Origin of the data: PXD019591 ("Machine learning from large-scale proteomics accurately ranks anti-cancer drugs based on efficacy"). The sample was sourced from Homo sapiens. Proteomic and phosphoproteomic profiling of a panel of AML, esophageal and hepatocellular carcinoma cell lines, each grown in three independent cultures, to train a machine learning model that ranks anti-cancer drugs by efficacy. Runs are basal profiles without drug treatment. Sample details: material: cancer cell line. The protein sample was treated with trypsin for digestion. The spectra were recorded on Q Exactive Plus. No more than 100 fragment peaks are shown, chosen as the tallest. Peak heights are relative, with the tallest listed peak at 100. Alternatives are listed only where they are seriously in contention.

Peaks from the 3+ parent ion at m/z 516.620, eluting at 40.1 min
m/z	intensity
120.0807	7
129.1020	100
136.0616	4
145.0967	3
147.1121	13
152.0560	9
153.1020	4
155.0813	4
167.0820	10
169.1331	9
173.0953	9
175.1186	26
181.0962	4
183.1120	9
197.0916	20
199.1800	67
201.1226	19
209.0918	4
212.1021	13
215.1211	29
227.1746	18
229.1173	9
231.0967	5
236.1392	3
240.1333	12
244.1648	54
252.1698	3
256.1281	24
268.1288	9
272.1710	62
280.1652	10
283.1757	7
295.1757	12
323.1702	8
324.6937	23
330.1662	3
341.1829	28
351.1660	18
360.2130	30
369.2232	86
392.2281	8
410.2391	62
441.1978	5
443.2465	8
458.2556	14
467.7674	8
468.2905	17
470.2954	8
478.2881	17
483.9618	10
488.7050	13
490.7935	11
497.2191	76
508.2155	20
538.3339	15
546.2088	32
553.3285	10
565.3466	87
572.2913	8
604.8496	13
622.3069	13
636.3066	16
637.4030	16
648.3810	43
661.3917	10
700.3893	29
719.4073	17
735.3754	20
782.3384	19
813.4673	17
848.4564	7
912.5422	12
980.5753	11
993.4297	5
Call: KLEVTEIVKPS(ph)PK
Match confidence: near certain
PTMs: phosphorylation on S11
Molecular formula: C67H119N16O23P
Intensity explained: 32%
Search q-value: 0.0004
From protein: E3 ubiquitin-protein ligase RBBP6 (RBBP6, Q7Z6E9)
Residues: 1169-1181
Measured neutral mass: 1546.838 Da
Cleavage: one end was not made by the enzyme
Order taken from the database: K1-V4, T5-E6, P10-S11
Fragment annotation: 129.1020 y1-H2O; 147.1121 y1; 244.1648 y2; 330.1662 internal-EVT; 410.2391 y4-H3PO4; 443.2465 internal-LEVT; 470.2954 b4; 483.9618 p-H3PO4+++; 490.7935 y9-H3PO4++; 508.2155 y4; 538.3339 y5-H3PO4; 553.3285 b5-H2O; 604.8496 y11-H3PO4++; 636.3066 y5; 637.4030 y6-H3PO4; 661.3917 y12-H3PO4++; 700.3893 b6; 735.3754 y6; 813.4673 b7; 848.4564 y7; 912.5422 b8; 980.5753 y9-H3PO4